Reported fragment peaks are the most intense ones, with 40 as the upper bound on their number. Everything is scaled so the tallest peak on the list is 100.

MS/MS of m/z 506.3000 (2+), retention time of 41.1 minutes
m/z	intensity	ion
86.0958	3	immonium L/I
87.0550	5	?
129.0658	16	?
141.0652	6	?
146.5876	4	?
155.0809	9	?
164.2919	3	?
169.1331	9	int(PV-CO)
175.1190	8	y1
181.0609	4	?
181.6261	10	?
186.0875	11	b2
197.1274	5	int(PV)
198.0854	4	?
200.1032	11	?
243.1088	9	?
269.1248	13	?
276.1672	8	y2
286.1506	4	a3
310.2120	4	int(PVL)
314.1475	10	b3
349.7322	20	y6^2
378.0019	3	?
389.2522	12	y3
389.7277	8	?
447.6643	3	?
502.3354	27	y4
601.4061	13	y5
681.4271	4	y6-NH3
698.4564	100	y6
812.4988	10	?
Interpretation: QGQPVLITR (secure, 99%)
Formula: C44H78N14O13 | Calculated monoisotopic mass: 1010.5873 Da | Error: -1.8 ppm | Matched intensity: 67% | Backbone bonds with an ion: 7 of 8 | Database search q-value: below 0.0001

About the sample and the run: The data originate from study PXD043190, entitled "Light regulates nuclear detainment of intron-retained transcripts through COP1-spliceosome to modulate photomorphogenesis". This one is from Arabidopsis thaliana. Conditions of this sample: genotype: DCS1 overexpression (YFP tag); treatment: immunoprecipitation bait DCS1 (YFP tag). The sample was digested using trypsin. Data were collected with HCD fragmentation on Orbitrap Fusion.